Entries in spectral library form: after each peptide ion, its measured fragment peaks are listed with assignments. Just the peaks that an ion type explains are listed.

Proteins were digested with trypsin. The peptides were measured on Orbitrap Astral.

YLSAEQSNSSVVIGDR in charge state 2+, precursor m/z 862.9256
136.075,79 <immonium Y>
249.159,100 <a2>
277.154,32 <b2>
347.167,37 <y3>
460.250,40 <y4>
559.318,33 <y5>
946.494,35 <y9>
1033.524,64 <y10>
1161.583,70 <y11>
1290.624,32 <y12>
1448.695,44 <y14>
Reliability: very high, 99%

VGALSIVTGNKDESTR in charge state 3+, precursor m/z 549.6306
157.097,60 <b2>
175.119,29 <y1>
201.123,39 <int(LS)>
228.134,38 <b3>
329.181,25 <int(GALS)>
504.241,34 <y9 2+>
553.774,49 <y10 2+>
610.316,29 <y11 2+>
653.832,100 <y12 2+>
710.375,54 <y13 2+>
745.894,32 <y14 2+>
774.405,45 <y15 2+>
774.908,67 <y15 2+ iso1>
906.430,39 <y8>
1007.474,38 <y9>
1106.541,39 <y10>
Reliability: very high, 99%

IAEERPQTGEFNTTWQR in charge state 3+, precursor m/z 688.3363
120.080,22 <immonium F>
157.133,47 <a2>
175.118,16 <y1>
185.128,45 <b2>
489.256,17 <y3>
691.351,20 <y5>
805.392,26 <y6>
875.418,27 <y14 2+>
930.933,18 <y15-H2O 2+>
939.938,66 <y15 2+>
940.439,100 <y15 2+ iso1>
952.464,15 <y7>
966.949,43 <y16-NH3 2+>
975.455,88 <y16 2+>
Reliability: very high, 99%

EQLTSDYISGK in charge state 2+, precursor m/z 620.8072
129.102,14 <y1-H2O>
136.075,25 <immonium Y>
147.112,16 <y1>
187.144,12 <int(LT-CO)>
204.134,21 <y2>
215.138,10 <int(LT)>
240.097,100 <b2-H2O>
241.081,17 <b2-NH3>
258.108,57 <b2>
291.166,87 <y3>
353.182,16 <b3-H2O>
366.129,10 <int(SDY)>
371.192,11 <b3>
404.249,37 <y4>
454.229,26 <b4-H2O>
567.313,24 <y5>
682.339,21 <y6>
769.371,73 <y7>
870.419,96 <y8>
983.502,74 <y9>
Reliability: very high, 99%